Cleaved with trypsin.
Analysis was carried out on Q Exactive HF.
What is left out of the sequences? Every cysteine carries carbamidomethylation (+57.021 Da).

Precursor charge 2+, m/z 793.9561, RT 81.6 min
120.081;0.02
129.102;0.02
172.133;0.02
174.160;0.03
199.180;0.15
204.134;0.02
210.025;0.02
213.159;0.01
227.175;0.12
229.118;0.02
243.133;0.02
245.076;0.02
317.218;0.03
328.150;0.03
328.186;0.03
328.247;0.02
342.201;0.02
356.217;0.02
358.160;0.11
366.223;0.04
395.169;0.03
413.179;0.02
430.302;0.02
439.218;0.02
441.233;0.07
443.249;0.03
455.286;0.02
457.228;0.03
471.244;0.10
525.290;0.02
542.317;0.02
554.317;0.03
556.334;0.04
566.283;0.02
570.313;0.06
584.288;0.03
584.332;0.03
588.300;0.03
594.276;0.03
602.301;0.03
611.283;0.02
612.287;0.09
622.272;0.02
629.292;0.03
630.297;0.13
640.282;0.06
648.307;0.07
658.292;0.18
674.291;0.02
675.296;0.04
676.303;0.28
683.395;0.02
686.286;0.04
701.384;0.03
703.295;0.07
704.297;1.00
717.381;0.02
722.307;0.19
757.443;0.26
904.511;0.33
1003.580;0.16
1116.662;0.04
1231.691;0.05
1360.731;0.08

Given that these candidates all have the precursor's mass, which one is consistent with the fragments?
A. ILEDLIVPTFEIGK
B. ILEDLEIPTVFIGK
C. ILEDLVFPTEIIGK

ILEDLVFPTEIIGK, listed as C. Matching b and y ions: 10 for A, 10 for B and 14 for C.

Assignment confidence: 0.99
Peak labels: 120.08 imm. F, 129.10 y_1-H2O+, 199.18 a_2+, 204.13 y_2+, 227.18 b_2+, 317.22 y_3+, 328.15 PTE internal, 328.19 DLV internal, 356.22 b_3+, 358.16 LED internal, 430.30 y_4+, 441.23 PTEI internal, 443.25 a_4+, 457.23 EDLV internal, 471.24 b_4+, 542.32 y_5-NH3+, 554.32 PTEII internal, 556.33 a_5+, 584.33 b_5+, 683.40 b_6+, 757.44 y_7+, 904.51 y_8+, 1003.58 y_9+, 1116.66 y_10+, 1231.69 y_11+, 1360.73 y_12+